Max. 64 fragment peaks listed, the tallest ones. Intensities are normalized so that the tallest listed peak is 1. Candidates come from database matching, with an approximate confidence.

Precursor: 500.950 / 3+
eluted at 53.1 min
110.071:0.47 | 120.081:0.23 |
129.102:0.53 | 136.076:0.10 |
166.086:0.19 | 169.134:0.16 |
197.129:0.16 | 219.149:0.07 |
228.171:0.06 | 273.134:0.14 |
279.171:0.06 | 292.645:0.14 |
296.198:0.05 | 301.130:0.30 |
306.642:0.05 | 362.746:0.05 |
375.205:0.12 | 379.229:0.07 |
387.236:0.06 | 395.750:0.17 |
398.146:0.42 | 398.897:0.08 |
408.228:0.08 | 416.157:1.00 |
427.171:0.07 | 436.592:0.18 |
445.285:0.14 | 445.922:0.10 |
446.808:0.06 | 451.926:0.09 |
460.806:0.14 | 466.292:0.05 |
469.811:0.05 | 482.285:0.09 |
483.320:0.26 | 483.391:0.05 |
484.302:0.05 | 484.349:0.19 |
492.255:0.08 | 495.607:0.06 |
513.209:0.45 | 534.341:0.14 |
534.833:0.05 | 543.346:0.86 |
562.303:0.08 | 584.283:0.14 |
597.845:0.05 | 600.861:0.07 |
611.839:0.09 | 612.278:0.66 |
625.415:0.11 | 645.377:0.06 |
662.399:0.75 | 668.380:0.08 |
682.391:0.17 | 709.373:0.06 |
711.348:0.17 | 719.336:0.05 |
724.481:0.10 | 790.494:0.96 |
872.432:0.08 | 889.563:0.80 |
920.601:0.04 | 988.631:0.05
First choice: HYDPVVKQRVLF
Chance of being right: 0.99
PTMs: none
Molecular formula: C71H109N19O17
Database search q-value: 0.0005
Source protein: Large ribosomal subunit protein bL33m (MRPL33, O75394)
Residues: 45-56
Assigned peaks:
110.071:0.47 = immonium H | 120.081:0.23 = immonium F |
129.102:0.53 = unknown | 136.076:0.10 = immonium Y |
166.086:0.19 = y1+ | 169.134:0.16 = PV-CO internal |
197.129:0.16 = PV internal | 219.149:0.07 = unknown |
228.171:0.06 = VK internal | 273.134:0.14 = a2+ |
279.171:0.06 = y2+ | 292.645:0.14 = unknown |
296.198:0.05 = PVV internal | 301.130:0.30 = b2+ |
306.642:0.05 = b5++ | 362.746:0.05 = unknown |
375.205:0.12 = unknown | 379.229:0.07 = unknown |
387.236:0.06 = y6-NH3++ | 395.750:0.17 = y6++ |
398.146:0.42 = b3-H2O+ | 398.897:0.08 = unknown |
408.228:0.08 = unknown | 416.157:1.00 = b3+ |
427.171:0.07 = unknown | 436.592:0.18 = unknown |
445.285:0.14 = y7++ | 445.922:0.10 = unknown |
446.808:0.06 = unknown | 451.926:0.09 = unknown |
460.806:0.14 = unknown | 466.292:0.05 = unknown |
469.811:0.05 = unknown | 482.285:0.09 = unknown |
483.320:0.26 = unknown | 483.391:0.05 = unknown |
484.302:0.05 = unknown | 484.349:0.19 = unknown |
492.255:0.08 = unknown | 495.607:0.06 = unknown |
513.209:0.45 = b4+ | 534.341:0.14 = y4+ |
534.833:0.05 = y9-NH3++ | 543.346:0.86 = y9++ |
562.303:0.08 = b9++ | 584.283:0.14 = a5+ |
597.845:0.05 = unknown | 600.861:0.07 = y10++ |
611.839:0.09 = b10++ | 612.278:0.66 = b5+ |
625.415:0.11 = unknown | 645.377:0.06 = y5-NH3+ |
662.399:0.75 = y5+ | 668.380:0.08 = b11++ |
682.391:0.17 = y11++ | 709.373:0.06 = unknown |
711.348:0.17 = b6+ | 719.336:0.05 = unknown |
724.481:0.10 = unknown | 790.494:0.96 = y6+ |
872.432:0.08 = unknown | 889.563:0.80 = y7+ |
920.601:0.04 = unknown | 988.631:0.05 = y8+

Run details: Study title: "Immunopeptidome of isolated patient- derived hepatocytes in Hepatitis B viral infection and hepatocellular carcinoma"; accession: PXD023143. The origin of the sample is Homo sapiens. Sample details: extract: HLA-I bound peptides (immunoprecipitation). The peptides were measured without protease digestion. Spectra were acquired by HCD fragmentation; the instrument was Orbitrap Fusion Lumos.